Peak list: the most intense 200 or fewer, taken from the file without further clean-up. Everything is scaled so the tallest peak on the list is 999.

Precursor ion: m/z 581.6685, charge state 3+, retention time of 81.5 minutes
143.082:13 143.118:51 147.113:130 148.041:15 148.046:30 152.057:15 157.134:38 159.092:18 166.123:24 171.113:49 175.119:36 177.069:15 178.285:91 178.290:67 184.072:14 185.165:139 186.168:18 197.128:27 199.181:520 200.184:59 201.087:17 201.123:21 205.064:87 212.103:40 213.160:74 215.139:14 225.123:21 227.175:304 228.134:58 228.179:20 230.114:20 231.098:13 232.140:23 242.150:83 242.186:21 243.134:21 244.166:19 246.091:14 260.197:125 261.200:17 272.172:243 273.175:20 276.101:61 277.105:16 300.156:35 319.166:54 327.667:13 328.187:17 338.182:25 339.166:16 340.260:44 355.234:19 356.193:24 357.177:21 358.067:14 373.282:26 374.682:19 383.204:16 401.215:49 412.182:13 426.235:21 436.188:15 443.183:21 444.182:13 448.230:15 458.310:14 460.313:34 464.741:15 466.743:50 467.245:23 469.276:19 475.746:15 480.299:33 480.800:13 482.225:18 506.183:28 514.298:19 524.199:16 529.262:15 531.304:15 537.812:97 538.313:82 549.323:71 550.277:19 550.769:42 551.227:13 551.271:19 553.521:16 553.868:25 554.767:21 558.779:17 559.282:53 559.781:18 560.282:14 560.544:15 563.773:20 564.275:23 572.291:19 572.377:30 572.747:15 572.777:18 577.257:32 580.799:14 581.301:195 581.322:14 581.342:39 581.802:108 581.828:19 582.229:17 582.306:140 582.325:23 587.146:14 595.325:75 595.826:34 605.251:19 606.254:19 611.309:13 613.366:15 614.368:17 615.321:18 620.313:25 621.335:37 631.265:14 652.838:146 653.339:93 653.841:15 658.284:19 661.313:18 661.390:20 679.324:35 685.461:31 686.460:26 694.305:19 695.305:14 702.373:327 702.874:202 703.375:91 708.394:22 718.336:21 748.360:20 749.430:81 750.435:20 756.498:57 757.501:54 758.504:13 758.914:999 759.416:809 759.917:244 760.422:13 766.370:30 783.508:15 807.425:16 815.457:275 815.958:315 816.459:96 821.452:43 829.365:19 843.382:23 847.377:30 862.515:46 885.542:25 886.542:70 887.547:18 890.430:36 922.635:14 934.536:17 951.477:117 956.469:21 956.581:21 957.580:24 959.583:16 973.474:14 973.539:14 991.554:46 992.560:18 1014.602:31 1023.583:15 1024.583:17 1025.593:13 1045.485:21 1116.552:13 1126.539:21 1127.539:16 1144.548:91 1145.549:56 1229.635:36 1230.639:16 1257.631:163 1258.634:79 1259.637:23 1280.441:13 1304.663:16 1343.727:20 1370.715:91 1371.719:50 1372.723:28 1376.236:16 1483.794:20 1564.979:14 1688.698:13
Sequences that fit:
- ILLVDDDRELTSLLK | 0.99
Mods: none; Chemical formula: C77H135N19O26; Calculated monoisotopic mass: 1741.9826 Da; Mass error: +0.6 ppm; Share of listed intensity explained: 54%; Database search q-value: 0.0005; Taxon: Escherichia coli; Order taken from the database: R8-T11
Fragment annotation:
- y13 2+, 758.914
- y13 2+ M+1, 759.416
- a2, 199.181
- y12 2+, 702.373
- y14 2+ M+1, 815.958
- b2, 227.175
- y14 2+, 815.457
- y13 2+ M+2, 759.917
- y12 2+ M+1, 702.874
- y11 2+, 652.838
- int. LV-CO, 185.165
- y1, 147.113
- y2, 260.197
- y9 2+, 537.812
- y14 2+ M+2, 816.459
- y11 2+ M+1, 653.339
- b12, 1370.715
- y12 2+ M+2, 703.375
- y9 2+ M+1, 538.313
- y10 2+, 595.325
- int. LV, 213.160
- a2 M+1, 200.184
- b12 M+1, 1371.719
- b3, 340.260
- y10 2+ M+1, 595.826
- y4, 460.313
- y8 2+, 480.299
- b12 M+2, 1372.723
- int. LT-H2O, 197.128
- y3, 373.282
- int. EL-H2O, 225.123
- int. SL, 201.123
- y2-H2O, 242.186
- int. EL, 243.134
- b2 M+1, 228.179
- b13, 1483.794
- int. LV-CO M+1, 186.168
- int. LVD, 328.187
- y2 M+1, 261.200
- y8, 959.583
- y11, 1304.663
- y11 2+ M+2, 653.841
- int. LT, 215.139
- y13 2+ M+3, 760.422
- y8 2+ M+1, 480.800

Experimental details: The material is from Escherichia coli. Experimental condition: run type: fraction series; strain: K12; material: affinity pull-down eluate from cell lysate; genotype: SPA-tagged rpoB; treatment: anti-FLAG pull-down, bait RpoB; extract: sulfo-SDA crosslinked tryptic peptides, peptide size exclusion fraction; fraction: SEC fraction 11. Proteolysis was carried out with trypsin. Mass spectrometer used: Orbitrap Fusion Lumos.